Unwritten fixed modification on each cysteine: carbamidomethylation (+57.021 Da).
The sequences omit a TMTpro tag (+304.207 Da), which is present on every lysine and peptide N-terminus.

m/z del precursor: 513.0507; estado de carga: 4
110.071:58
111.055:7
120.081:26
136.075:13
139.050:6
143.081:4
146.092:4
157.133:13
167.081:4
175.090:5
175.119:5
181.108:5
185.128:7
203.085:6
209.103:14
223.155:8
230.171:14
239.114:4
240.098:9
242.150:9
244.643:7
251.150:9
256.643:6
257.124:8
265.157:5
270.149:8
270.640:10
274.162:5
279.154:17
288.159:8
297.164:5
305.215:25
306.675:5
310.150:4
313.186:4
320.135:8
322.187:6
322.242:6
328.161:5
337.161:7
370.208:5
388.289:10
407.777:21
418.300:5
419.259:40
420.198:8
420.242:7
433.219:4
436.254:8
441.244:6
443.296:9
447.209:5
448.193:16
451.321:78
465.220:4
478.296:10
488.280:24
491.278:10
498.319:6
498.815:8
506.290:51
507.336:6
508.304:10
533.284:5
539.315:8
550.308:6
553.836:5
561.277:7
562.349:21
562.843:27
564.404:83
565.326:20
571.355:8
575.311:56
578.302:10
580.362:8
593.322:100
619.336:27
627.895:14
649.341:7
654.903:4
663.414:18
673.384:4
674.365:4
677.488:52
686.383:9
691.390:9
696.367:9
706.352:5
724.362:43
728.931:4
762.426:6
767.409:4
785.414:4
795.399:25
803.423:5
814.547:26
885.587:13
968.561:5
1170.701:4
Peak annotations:
451.321: y(1)
564.404: y(2)
677.488: y(3)
814.547: y(4)
407.777: y(4)++
885.587: y(5)
443.296: y(5)++
571.355: y(7)++
627.895: y(8)++
663.414: y(9)++
728.931: y(10)++
419.259: b(1)
506.290: b(2)
593.322: b(3)
724.362: b(4)
795.399: b(5)
498.815: y(6)-NH3++
562.843: y(7)-NH3++
654.903: y(9)-NH3++
488.280: b(2)-H2O
575.311: b(3)-H2O
706.352: b(4)-H2O
478.296: a(2)
565.326: a(3)
696.367: a(4)
767.409: a(5)
157.133: internal AL-CO
175.090: internal MA-CO
181.108: internal AH-CO
185.128: internal AL
203.085: internal MA
209.103: internal AH
223.155: internal HL-CO
242.150: internal LQ
251.150: internal HL
257.124: internal QQ
313.186: internal ALQ
322.187: internal AHL
328.161: internal QQA
337.161: internal QAH
370.208: internal LQQ
441.244: internal ALQQ
465.220: internal QQAH
110.071: immonium H
305.215: cleaved tag
Shortlist:
* NSSMALQQAHLLK (99%)
Mods: only the fixed ones | Molecular formula: C77[13C]14H155N21[15N]4O25S | Mass error: +1.9 ppm | Intensity explained: 69% | Backbone bonds with an ion: 11 of 12 | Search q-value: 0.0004

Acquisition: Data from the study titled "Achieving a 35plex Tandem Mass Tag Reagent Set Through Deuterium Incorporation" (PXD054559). The sample analysed here came from Homo sapiens. Experimental condition: material: cells. Proteolysis: trypsin. Fragment ions were generated by HCD.